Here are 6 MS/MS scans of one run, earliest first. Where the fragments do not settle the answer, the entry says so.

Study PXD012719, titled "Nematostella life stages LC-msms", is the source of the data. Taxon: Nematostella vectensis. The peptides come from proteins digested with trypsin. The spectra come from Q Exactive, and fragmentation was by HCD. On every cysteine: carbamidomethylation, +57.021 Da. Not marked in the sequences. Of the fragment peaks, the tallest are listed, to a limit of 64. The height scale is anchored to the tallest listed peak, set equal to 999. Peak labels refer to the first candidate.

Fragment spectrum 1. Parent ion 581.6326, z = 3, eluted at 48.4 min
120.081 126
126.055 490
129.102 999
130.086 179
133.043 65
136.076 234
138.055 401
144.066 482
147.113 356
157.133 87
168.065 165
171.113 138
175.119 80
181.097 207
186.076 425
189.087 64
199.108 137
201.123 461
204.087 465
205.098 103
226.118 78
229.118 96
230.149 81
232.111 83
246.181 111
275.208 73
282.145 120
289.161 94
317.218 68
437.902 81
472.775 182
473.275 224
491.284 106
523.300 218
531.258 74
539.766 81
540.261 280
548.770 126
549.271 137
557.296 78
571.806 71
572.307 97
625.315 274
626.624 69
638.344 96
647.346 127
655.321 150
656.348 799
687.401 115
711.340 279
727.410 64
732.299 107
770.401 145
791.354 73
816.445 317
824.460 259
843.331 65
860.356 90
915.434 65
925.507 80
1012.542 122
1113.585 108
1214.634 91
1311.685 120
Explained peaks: none made
Interpretation: unidentified

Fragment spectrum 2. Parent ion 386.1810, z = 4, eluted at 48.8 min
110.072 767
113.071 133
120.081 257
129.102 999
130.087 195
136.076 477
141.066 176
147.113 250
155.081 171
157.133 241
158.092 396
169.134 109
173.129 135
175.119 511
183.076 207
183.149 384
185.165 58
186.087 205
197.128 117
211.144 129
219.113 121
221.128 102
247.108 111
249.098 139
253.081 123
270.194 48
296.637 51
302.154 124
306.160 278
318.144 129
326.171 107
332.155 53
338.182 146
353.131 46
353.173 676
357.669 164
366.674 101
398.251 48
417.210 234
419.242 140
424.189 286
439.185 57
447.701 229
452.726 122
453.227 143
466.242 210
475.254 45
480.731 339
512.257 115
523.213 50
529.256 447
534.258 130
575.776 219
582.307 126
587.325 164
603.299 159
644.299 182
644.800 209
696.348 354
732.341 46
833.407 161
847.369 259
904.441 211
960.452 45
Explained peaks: none made
Interpretation: not identified

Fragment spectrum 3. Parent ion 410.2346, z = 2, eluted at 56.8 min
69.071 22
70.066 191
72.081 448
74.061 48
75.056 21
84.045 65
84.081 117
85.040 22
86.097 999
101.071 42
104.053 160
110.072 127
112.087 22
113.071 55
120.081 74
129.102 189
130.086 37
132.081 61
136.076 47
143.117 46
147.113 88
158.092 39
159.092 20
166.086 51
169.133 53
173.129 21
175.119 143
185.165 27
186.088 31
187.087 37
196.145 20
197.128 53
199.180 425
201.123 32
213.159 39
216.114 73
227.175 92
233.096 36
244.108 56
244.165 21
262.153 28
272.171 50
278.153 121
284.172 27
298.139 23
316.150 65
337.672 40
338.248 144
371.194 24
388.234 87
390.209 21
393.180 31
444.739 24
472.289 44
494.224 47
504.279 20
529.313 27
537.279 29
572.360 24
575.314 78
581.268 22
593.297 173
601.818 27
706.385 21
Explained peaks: y1 +K at 147.113, y2 +M at 278.153, y3 +D at 393.180, y4 +T at 494.224, y5 +V at 593.297, y6 +I at 706.385, b2 +LI at 227.175, y1-H2O at 129.102, y1-NH3 at 130.086, a2 at 199.180, internal-VT-CO at 173.129, internal-IV-CO at 185.165, internal-VT at 201.123, internal-IV at 213.159, internal-VTD-H2O at 298.139, internal-VTD at 316.150, immonium V at 72.081, immonium T at 74.061, immonium K-NH3 at 84.081, immonium L/I at 86.097, immonium M at 104.053
Interpretation: LIVTDMK [95%]
Chemical formula: C36H66N8O11S; Calculated mass: 818.4572 Da; Backbone bonds with an ion: 6 of 6; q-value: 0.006; Protein match: Uncharacterized protein (NEMVEDRAFT_v1g247335, A7STM9)

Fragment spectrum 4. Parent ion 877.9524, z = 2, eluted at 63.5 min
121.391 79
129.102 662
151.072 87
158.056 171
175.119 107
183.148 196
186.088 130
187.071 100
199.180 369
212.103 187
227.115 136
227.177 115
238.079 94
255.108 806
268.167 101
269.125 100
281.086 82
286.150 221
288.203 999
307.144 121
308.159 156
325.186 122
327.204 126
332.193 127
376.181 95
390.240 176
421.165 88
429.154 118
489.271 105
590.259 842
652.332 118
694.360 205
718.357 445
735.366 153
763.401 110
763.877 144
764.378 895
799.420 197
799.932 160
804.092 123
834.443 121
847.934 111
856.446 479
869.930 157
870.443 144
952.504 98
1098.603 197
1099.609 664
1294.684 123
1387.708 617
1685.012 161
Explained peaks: none made
Interpretation: no confident match

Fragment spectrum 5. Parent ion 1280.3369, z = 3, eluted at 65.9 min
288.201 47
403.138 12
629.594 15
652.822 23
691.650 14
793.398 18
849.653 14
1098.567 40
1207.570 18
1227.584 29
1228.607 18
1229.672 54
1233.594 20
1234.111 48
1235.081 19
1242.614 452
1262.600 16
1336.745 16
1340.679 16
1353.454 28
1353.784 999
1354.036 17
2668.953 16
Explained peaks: none made
Interpretation: none found

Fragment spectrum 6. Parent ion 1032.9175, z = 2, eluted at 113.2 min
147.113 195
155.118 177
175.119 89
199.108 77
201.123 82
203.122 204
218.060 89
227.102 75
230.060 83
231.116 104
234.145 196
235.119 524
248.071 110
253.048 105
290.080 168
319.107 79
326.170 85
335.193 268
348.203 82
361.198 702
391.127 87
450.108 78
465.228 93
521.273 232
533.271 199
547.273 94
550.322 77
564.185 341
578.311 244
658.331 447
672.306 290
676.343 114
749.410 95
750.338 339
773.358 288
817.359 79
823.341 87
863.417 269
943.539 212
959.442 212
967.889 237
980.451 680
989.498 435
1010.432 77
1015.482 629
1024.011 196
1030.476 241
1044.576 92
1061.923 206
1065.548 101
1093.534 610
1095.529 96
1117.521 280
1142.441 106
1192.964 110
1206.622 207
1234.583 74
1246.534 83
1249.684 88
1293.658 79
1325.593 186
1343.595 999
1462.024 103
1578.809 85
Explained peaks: none made
Interpretation: not identified